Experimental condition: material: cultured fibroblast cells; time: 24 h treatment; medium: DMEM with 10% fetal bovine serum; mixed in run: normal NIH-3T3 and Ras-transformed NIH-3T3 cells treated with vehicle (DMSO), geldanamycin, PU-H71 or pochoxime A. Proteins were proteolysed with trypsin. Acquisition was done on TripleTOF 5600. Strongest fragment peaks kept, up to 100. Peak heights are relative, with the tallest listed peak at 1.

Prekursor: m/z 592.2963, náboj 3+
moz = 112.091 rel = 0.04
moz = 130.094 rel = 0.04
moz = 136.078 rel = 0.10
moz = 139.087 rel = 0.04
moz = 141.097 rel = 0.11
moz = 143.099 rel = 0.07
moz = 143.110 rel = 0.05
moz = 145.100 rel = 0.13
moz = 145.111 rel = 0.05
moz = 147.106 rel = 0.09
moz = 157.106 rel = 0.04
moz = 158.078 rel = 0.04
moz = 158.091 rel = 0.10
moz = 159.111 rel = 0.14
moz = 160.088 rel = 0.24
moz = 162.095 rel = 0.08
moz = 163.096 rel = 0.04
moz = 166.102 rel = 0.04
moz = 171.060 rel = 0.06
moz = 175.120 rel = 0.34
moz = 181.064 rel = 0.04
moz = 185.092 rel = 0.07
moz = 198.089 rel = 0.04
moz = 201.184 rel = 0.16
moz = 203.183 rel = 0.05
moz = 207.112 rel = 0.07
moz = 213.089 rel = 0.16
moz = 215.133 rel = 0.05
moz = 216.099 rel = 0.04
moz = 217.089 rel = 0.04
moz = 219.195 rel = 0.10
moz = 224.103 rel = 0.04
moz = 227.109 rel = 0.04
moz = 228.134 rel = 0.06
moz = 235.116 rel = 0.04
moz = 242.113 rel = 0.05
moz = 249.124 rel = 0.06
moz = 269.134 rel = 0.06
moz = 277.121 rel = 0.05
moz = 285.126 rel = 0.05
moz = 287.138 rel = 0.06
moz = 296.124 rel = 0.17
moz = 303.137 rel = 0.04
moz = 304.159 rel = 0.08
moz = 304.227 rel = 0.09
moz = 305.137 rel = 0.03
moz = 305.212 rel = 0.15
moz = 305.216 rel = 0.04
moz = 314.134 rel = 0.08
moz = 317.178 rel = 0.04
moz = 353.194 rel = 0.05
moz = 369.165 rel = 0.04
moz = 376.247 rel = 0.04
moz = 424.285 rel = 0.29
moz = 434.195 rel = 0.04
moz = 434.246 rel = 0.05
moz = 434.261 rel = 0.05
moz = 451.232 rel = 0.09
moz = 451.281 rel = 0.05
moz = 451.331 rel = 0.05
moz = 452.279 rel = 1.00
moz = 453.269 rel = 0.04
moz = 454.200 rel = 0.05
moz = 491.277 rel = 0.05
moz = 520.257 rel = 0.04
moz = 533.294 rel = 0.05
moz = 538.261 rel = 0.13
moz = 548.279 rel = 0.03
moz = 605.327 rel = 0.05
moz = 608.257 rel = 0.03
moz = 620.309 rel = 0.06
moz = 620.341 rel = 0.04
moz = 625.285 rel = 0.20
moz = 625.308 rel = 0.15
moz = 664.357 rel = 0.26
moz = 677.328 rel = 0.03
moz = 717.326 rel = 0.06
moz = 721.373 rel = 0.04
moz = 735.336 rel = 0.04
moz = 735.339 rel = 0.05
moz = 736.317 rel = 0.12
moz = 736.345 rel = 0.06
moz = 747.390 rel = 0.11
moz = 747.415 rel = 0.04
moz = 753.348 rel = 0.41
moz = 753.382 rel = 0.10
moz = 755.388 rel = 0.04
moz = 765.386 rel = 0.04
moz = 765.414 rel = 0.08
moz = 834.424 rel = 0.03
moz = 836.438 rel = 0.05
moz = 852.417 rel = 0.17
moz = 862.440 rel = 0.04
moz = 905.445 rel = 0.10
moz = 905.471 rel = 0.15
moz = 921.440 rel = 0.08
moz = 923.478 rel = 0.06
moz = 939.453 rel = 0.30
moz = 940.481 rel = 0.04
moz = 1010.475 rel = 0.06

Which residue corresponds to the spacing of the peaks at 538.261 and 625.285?
The spacing of 87.024 matches serine (S), whose residue mass is 87.032.

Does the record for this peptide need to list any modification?
Yes. Present: an iTRAQ 8-plex tag on the N-terminus.

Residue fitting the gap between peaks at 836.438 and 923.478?
With a residue mass of 87.032, serine (S) matches the gap of 87.040.

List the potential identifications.
(itraq8)-FPDTASVQSSFER, 99%

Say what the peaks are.
b1 452.279
y6 753.348
y1 175.120
y8 939.453
a1 424.285
b3 664.357
y5 625.285
y7 852.417
internal PDT-H2O 296.124
b6-H2O 905.471
tag ion 305.212
y4 538.261
y6-NH3 736.317
b4-H2O 747.390
y1-NH3 158.091
y3 451.232
y8-H2O 921.440
internal PDT 314.134
y2 304.159
b4 765.414
y2-NH3 287.138
b6 923.478
y9 1010.475
internal VQ 228.134
y6-H2O 735.339
b5 836.438
internal QS 216.099
y1-H2O 157.106
y4-H2O 520.257
y3-NH3 434.195
y5-NH3 608.257
y7-H2O 834.424

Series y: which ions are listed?
y1, y2, y3, y4, y5, y6, y7, y8 and y9.

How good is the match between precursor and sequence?
Calculated m/z 592.3020 implies an error of -9.5 ppm.